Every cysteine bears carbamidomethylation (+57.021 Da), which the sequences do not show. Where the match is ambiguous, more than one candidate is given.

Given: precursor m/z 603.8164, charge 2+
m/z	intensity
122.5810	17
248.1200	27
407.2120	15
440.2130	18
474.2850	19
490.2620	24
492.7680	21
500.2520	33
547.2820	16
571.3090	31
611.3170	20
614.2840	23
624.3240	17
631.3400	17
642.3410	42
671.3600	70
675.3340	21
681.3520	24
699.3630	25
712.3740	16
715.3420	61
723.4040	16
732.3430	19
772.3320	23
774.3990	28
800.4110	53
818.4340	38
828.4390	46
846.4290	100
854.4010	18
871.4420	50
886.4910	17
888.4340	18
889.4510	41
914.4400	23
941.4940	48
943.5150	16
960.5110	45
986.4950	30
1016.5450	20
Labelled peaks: y3 +GTA (248.1200); y5 +II (474.2850); y9 (818.4340); y10 +A (889.4510); b9 (846.4290); b11 +IG (1016.5450); y8-H2O (671.3600); y9-H2O (800.4110); y10-H2O (871.4420); b5-H2O (500.2520); b7-H2O (614.2840); b8-H2O (715.3420); b9-H2O (828.4390); b10-H2O (941.4940)
ID: GFLAEGGTIIGTA, probability 99%
Modifications: none
Monoisotopic mass: 1205.6292 Da
Bonds covered: 6 of 12
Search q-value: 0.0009
From protein: ATP-dependent 6-phosphofructokinase (PDIGIT_LOCUS13410, A0A9W4XTN0)
Organism: Periconia digitata
Peptide ends: one end was not made by the enzyme

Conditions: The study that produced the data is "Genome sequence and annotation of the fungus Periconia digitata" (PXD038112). The sample analysed here came from Periconia digitata. Sample conditions: strain: Y3 (CNCM I-4278); material: mycelium. The digesting enzyme was trypsin. The mass spectrometer used for acquisition was timsTOF Pro.